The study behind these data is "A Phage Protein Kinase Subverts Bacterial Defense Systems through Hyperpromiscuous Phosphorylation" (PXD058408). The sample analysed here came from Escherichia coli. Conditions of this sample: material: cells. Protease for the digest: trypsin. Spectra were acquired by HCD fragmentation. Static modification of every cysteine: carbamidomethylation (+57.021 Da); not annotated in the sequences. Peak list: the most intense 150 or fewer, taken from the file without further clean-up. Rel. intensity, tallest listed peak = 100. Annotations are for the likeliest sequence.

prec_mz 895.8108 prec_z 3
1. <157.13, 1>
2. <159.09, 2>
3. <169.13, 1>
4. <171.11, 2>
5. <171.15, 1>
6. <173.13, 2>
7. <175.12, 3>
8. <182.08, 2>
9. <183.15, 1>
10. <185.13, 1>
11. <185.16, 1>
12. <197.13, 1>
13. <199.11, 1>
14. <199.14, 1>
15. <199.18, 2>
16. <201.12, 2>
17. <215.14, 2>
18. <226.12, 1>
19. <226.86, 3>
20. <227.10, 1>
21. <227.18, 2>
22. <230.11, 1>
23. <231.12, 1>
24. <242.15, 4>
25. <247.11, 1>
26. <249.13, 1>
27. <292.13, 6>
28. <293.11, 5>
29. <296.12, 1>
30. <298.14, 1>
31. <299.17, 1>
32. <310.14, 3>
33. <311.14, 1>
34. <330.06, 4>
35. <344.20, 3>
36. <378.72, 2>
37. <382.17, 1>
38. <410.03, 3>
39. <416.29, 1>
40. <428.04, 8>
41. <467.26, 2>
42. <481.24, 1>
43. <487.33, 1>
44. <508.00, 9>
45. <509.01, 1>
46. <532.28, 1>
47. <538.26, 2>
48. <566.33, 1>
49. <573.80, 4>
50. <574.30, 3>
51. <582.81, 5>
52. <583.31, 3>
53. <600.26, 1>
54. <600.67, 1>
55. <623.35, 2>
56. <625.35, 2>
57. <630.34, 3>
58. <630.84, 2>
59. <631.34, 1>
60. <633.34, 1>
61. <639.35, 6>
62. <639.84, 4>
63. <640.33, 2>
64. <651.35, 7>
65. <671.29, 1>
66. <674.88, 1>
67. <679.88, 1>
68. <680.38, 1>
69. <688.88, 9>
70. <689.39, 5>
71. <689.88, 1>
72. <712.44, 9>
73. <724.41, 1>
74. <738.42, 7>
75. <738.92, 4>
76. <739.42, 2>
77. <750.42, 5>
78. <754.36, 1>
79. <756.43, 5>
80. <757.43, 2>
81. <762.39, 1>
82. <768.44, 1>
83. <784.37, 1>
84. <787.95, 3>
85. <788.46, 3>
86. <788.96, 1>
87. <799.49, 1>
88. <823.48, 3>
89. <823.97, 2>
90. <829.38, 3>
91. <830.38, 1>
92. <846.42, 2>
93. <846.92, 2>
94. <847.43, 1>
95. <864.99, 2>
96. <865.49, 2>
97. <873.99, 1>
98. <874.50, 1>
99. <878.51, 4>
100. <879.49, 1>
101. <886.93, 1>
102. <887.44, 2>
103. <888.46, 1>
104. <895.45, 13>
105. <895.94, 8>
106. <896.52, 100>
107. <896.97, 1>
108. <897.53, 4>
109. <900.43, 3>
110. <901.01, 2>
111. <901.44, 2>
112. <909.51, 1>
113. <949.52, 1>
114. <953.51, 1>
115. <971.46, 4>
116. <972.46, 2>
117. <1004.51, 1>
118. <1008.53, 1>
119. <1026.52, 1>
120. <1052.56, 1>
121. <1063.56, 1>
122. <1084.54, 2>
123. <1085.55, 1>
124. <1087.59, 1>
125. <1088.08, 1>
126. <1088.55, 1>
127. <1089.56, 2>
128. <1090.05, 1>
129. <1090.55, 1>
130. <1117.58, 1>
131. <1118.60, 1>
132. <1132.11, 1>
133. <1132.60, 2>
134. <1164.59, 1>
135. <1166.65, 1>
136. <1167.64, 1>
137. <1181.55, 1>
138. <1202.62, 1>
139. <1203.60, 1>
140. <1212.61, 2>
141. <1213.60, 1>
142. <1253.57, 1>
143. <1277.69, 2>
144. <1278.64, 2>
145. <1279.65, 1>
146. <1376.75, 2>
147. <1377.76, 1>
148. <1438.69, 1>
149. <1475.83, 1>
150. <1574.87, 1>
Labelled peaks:
182.08 → y1
310.14 → y2
949.52 → b9
1063.56 → b10
532.28 → b10^2
1164.59 → b11
582.81 → b11^2
1277.69 → b12
639.35 → b12^2
1376.75 → b13
688.88 → b13^2
1475.83 → b14
738.42 → b14^2
787.95 → b15^2
823.48 → b16^2
873.99 → b17^2
909.51 → b18^2
1132.11 → b23^2
292.13 → y2-H2O
293.11 → y2-NH3
573.80 → b11-H2O^2
630.34 → b12-H2O^2
679.88 → b13-H2O^2
864.99 → b17-H2O^2
865.49 → b17-NH3^2
901.01 → b18-NH3^2
1008.53 → b20-H2O^2
1052.56 → b21-NH3^2
1088.08 → b22-NH3^2
230.11 → internal SAA
242.15 → internal GAL
299.17 → internal LAN
574.30 → b11-H2O^2 isotope
583.31 → b11^2 isotope
630.84 → b12-H2O^2 isotope
631.34 → b12-H2O^2 2nd isotope
680.38 → b13-H2O^2 isotope
689.39 → b13^2 isotope
738.92 → b14^2 isotope
739.42 → b14^2 2nd isotope
788.46 → b15^2 isotope
788.96 → b15^2 2nd isotope
874.50 → b17^2 isotope
1377.76 → b13 isotope
Best match: KLEEHGALANTIVVVATASESAALQY (prob. 0.99)
Mods: none; Chemical formula: C118H193N31O40; Calculated mass: 2684.4021 Da; Share of listed intensity explained: 26%; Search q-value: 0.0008; Source protein: ATP synthase subunit alpha (atpA, P0ABB2); Protein positions: 211-236; Observed mass: 2684.411 Da; Specificity: one end was not made by the enzyme; Order not fixed by the main ion series: K1-A9, S19-A23